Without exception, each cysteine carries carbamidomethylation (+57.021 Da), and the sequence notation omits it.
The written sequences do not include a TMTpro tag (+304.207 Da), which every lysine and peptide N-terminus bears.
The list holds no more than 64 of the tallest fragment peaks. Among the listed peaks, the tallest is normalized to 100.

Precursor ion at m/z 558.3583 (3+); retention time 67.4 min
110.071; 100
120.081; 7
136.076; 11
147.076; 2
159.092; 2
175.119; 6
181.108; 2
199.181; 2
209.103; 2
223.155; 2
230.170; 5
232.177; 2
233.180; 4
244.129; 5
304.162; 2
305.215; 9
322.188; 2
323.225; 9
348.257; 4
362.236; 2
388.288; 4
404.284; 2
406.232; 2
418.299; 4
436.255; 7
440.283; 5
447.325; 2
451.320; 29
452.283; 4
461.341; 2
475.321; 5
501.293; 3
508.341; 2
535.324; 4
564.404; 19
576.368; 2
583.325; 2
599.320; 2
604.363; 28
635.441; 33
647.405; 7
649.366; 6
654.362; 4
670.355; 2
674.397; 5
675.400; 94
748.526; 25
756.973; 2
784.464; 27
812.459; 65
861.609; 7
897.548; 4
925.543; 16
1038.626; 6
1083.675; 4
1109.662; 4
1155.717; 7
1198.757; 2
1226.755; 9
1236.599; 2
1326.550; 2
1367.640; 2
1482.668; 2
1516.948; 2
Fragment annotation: 451.32: y1 +K; 564.40: y2 +L; 635.44: y3 +A; 748.53: y4 +I; 861.61: y5 +L; 1198.76: y8 +EAH; 362.24: b1 +G; 475.32: b2 +L; 604.36: b3 +E; 675.40: b4 +A; 812.46: b5 +H; 925.54: b6 +L; 1038.63: b7 +I; 1109.66: b8 +A; 447.33: a2; 576.37: a3; 647.41: a4; 784.46: a5; 897.55: a6; 181.11: internal-AH-28; 209.10: internal-AH; 322.19: internal-AHL; 110.07: Imm-H; 305.22: intact tag
Best hit: GLEAHLIALK
Estimated confidence: confident, 99%
Modifications: only the fixed ones; Calculated mass: 1672.0533 Da; Bonds covered: 9 of 9; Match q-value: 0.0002; Protein: N-alpha-acetyltransferase 25, NatB auxiliary subunit (Naa25, Q6QI44); Location: 910-919

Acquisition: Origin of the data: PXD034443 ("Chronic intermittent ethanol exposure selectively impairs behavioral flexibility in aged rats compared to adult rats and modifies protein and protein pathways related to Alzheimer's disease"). The origin of the sample is Rattus norvegicus. Conditions of this sample: material: hippocampus; time: aged (70 weeks old at start); tmt mix: ethanol gavage and water gavage rats; fraction: 12. Proteins were subjected to digestion with trypsin. Run on Q Exactive HF.